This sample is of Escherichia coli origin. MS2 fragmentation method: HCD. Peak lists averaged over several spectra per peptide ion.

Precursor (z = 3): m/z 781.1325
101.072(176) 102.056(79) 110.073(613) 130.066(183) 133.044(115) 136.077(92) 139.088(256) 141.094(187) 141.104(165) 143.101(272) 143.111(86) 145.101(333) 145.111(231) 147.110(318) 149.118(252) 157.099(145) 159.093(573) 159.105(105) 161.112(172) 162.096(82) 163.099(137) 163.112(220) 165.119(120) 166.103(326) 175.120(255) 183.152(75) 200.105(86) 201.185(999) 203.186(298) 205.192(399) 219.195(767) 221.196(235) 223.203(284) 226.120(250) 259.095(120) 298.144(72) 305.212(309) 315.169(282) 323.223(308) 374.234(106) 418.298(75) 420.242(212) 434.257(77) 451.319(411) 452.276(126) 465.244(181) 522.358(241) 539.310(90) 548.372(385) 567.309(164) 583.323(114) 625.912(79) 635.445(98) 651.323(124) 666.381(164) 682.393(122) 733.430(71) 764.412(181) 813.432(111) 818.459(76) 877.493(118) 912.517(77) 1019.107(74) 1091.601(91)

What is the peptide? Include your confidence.
(itraq8)-C(cam)WLLVDGVNK(itraq8)PK(itraq8) (0.99)

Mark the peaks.
133.04 is imm. C(cam); 159.09 is imm. W; 305.21 is intact tag; 451.32 is y1; 465.24 is b1; 548.37 is y2; 625.91 is y6(2+); 651.32 is b2; 764.41 is b3; 877.49 is b4; 1091.60 is b6

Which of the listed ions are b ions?
b1, b2, b3, b4 and b6.